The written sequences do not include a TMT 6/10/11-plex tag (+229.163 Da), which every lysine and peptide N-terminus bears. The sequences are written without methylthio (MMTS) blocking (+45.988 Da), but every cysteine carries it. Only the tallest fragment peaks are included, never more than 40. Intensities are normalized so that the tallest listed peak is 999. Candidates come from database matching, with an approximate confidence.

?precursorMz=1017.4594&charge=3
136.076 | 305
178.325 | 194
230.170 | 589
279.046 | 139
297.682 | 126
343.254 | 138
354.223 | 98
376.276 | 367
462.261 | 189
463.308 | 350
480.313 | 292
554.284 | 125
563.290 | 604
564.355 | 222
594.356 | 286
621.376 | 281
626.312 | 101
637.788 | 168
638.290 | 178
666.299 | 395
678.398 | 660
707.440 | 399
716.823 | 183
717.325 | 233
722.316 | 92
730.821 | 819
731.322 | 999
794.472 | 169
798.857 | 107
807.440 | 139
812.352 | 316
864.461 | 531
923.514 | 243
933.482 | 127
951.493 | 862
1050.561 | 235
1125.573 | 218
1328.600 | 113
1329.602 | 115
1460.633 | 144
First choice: IHNLSESDCGEYVCEVSGEGGTSK, probability 99%
PTMs: only the fixed ones | Theoretical neutral mass: 3049.3543 Da | Precursor mass error: +0.7 ppm | Explained intensity: 92% | From protein: Titin (Ttn, A2ASS6) | Protein positions: 34567-34590 | Taxon: Mus musculus | Precursor neutral mass: 3049.356 Da | Residues the ladder does not order: S7-D8, C14-E15
Peak annotations:
- 136.076: imm. Y
- 230.170: whole tag
- 279.046: internal CE
- 297.682: b3++
- 343.254: b1
- 354.223: b4++
- 376.276: y1
- 462.261: b6++
- 463.308: y2
- 480.313: b2
- 554.284: b8-H2O++
- 563.290: b8++
- 564.355: y3
- 594.356: b3
- 621.376: y4
- 637.788: b9++
- 638.290: b9++ isotope
- 666.299: b10++
- 678.398: y5
- 707.440: b4
- 730.821: b11++
- 731.322: b11++ isotope
- 794.472: b5
- 807.440: y6
- 812.352: b12++
- 864.461: y7
- 923.514: b6
- 933.482: y8-H2O
- 951.493: y8
- 1050.561: y9
- 1125.573: b8
- 1328.600: y11
- 1329.602: y11 isotope
- 1460.633: b11

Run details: The sample was prepared from Mus musculus. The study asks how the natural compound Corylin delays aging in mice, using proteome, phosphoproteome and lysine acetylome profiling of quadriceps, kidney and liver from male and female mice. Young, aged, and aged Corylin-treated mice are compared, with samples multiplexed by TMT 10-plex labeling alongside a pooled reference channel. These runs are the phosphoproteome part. Recorded for this sample: strain: C57BL/6J; material: quadriceps muscle; extract: TiO2 phosphopeptide enrichment (acetyl-lysine flow-through); sex: male; mixed groups: young, aged, aged + Corylin, pooled reference. The protease here was trypsin. Measured on Orbitrap Fusion Lumos.